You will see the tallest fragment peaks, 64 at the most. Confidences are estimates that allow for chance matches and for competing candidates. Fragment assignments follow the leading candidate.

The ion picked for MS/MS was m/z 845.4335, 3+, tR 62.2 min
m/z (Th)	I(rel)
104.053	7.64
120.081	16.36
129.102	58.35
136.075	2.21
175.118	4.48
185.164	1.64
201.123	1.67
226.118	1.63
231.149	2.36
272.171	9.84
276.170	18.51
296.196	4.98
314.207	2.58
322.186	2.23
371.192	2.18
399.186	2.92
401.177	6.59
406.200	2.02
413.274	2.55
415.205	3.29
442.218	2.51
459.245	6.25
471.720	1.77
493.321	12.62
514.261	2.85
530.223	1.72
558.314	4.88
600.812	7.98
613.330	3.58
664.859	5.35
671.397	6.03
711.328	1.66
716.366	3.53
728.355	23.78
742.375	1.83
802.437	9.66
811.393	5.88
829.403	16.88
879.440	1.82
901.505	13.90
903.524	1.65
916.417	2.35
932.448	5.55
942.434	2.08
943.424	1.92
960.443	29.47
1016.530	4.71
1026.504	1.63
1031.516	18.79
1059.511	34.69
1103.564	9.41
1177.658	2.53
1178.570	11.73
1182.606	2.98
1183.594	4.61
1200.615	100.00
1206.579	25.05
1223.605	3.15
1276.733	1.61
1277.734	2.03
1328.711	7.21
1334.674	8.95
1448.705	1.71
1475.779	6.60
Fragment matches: 175.12 y1 | 322.19 y2 | 459.25 y3 | 558.31 y4 | 671.40 y5 | 802.44 y6 | 901.51 y7 | 1016.53 y8 | 1103.56 y9 | 1200.62 y10 | 600.81 y10++ | 1328.71 y11 | 664.86 y11++ | 1475.78 y12 | 401.18 b3 | 514.26 b4 | 613.33 b5 | 728.36 b6 | 829.40 b7 | 415.21 b7++ | 960.44 b8 | 1059.51 b9 | 1206.58 b10 | 1334.67 b11 | 716.37 b12++ | 932.45 b16++ | 442.22 y3-NH3 | 1182.61 y10-H2O | 1183.59 y10-NH3 | 711.33 b6-NH3 | 811.39 b7-H2O | 406.20 b7-H2O++ | 942.43 b8-H2O | 943.42 b8-NH3 | 471.72 b8-H2O++ | 1031.52 a9 | 276.17 int(FK) | 399.19 int(PSDV) | 530.22 int(PSDVM) | 104.05 M immonium | 120.08 F immonium
Candidate peptides:
1. REDIVDTMVFKPSDVMLVHFR, probability 99%
Mods: none
Monoisotopic mass: 2533.2821 Da
Protein: Ataxin-2-like protein (ATXN2L, Q8WWM7)
Position in protein: 176-196
Residues the ladder does not order: R1-D3

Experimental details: The sample comes from Homo sapiens. The sample: strain: HEK293; material: cells; extract: total proteome; method: SILAC labelling; fraction: 01. Cleaved with trypsin. Fragmentation method: HCD.